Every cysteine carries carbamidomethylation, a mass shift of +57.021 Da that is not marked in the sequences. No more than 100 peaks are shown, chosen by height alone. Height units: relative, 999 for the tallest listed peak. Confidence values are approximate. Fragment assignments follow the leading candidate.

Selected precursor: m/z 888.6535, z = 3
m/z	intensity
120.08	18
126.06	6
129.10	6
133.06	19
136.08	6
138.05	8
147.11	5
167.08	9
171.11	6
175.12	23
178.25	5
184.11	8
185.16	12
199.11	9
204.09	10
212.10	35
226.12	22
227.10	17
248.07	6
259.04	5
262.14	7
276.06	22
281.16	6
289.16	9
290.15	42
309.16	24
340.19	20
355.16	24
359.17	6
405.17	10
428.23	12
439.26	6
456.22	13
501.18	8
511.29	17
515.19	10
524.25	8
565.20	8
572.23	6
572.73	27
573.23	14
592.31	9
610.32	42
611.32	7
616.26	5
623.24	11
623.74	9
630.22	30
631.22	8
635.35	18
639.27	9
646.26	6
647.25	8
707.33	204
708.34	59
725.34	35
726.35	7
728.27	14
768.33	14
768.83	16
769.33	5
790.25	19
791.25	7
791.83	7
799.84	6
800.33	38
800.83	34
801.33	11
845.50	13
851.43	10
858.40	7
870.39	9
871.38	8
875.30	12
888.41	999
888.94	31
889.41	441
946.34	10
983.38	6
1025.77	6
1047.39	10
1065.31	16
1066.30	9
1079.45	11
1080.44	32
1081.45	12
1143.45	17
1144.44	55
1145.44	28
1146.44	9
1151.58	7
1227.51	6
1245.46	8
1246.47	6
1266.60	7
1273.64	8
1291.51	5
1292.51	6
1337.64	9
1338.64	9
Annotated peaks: y1 = 175.12 | y2 = 290.15 | y3 = 405.17 | y4 = 565.20 | y5 = 728.27 | y6 = 875.30 | y7 = 946.34 | y8 = 1047.39 | y9 = 1144.44 | y9^2 = 572.73 | y10 = 1291.51 | y10^2 = 646.26 | y13^2 = 800.33 | b2 = 276.06 | b4 = 501.18 | b5 = 630.22 | b6 = 790.25 | b8 = 1065.31 | y8-CH4SO = 983.38 | y8-H2O^2 = 515.19 | y9-CH4SO = 1080.44 | y10-CH4SO = 1227.51 | y13-CH4SO^2 = 768.33 | y13-NH3^2 = 791.83 | a2 = 248.07 | int(PPN) = 309.16 | int(PQE) = 355.16 | int(PNF) = 359.17 | int(PPNF) = 456.22 | immonium F = 120.08 | immonium Y = 136.08 | y9^2+i = 573.23 | b5+i = 631.22 | y13-CH4SO^2+i = 768.83 | y13-CH4SO^2+2i = 769.33 | y13^2+i = 800.83 | y13^2+2i = 801.33 | b8+i = 1066.30 | y9-CH4SO+i = 1081.45 | y9+i = 1145.44 | y9+2i = 1146.44 | y10+i = 1292.51
Matches:
1. DCPQECDCPPNFPTAM[Oxidation]YCDN[Deamidated]R, probability 0.98
PTMs: oxidation on M16 and deamidation on N20 | Monoisotopic mass: 2662.9491 Da | Precursor error: -3.9 ppm | Matched intensity: 23% | Cleavages seen: 15 of 20 | Measured neutral mass: 2662.939 Da

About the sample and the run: The biological source of the sample is Homo sapiens. Pulverised disc tissue extracted with 4M GuHCl, ethanol precipitated, reduced/alkylated, trypsin/LysC digested, high-pH reversed-phase fractionated into 4 fractions; nanoLC C18 50 cm, Orbitrap Fusion Lumos, positive DDA, HCD, label-free MaxQuant LFQ. The sample: material: intervertebral disc; extract: 4M guanidine hydrochloride extract, tryptic peptides; fraction: high pH reversed-phase fraction 2. The protein sample was treated with trypsin for digestion. Acquisition details: instrument Orbitrap Fusion Lumos, fragmentation HCD.